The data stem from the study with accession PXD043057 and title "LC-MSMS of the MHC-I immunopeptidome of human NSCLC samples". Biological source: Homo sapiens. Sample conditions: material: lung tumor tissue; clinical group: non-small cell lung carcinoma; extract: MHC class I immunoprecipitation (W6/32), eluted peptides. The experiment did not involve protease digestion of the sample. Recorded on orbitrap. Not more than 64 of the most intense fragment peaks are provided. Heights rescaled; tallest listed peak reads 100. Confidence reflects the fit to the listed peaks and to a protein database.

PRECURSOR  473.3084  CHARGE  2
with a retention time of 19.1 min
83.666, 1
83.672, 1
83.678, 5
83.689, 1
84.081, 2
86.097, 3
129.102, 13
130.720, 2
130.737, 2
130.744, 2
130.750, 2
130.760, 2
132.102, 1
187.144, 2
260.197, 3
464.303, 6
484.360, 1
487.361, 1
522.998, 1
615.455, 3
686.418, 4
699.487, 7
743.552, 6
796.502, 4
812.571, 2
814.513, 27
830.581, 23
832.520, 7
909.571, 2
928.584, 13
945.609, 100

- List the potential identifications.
  DSKKKVKL
ID confidence: 99%
Not ruled out: n/a

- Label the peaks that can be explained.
  132.102: y1 | 260.197: y2 | 487.361: y4 | 615.455: y5 | 743.552: y6 | 830.581: y7 | 686.418: b6 | 814.513: b7 | 812.571: y7-H2O | 796.502: b7-H2O | 464.303: precursor-H2O++ | 945.609: precursor | 484.360: int KKKV | 84.081: immonium K-NH3 | 86.097: immonium L/I

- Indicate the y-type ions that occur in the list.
  y1, y2, y4, y5, y6 and y7.

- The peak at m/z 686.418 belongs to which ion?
  Assignment for m/z 686.418: b6, i.e. the first 6 residues (DSKKKV), charge 1+.

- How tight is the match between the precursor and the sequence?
  Using the theoretical m/z of 473.3082, one obtains an error of +0.4 ppm.